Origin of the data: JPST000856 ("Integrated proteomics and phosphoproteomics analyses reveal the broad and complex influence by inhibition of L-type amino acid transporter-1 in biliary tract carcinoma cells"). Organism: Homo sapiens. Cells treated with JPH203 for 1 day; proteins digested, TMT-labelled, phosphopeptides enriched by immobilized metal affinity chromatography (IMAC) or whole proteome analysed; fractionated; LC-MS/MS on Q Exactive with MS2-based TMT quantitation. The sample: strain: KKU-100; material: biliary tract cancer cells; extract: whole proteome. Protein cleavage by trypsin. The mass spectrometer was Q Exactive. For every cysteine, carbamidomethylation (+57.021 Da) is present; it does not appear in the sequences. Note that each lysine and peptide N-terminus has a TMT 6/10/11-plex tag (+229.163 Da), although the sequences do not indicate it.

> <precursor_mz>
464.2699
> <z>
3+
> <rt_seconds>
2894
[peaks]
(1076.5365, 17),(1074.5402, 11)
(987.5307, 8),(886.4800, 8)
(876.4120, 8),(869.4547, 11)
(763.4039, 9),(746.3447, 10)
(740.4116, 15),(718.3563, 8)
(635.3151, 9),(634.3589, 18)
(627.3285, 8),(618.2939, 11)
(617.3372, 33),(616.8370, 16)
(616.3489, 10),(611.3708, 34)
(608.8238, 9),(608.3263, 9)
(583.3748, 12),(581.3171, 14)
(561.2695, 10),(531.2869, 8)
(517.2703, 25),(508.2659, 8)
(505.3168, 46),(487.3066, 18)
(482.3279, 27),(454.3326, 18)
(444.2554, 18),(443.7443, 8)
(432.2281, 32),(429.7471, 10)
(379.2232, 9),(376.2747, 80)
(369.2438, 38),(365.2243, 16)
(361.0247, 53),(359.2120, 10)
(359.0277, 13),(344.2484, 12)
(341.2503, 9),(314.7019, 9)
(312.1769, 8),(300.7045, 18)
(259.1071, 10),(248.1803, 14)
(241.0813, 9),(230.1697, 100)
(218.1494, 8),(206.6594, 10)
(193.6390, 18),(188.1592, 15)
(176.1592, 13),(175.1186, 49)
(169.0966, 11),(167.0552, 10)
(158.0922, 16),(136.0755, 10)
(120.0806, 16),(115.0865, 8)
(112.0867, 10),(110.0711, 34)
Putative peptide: RLEEEEK 0.70; or RIEEEEK 0.25
Assigned peaks, taking the likeliest candidate: 230.1697: tag ion, 376.2747: y1, 505.3168: y2, 611.3708: b3-NH3, 617.3372: y3-NH3, 482.3279: b2-NH3, 487.3066: y2-H2O, 634.3589: y3, 193.6390: b1++, 740.4116: b4-NH3, 869.4547: b5-NH3, 112.0867: imm(R-NH3), 616.3489: y3-H2O, 379.2232: b4++, 314.7019: b3++, 763.4039: y4, 886.4800: b5, 443.7443: b5++, 508.2659: b6++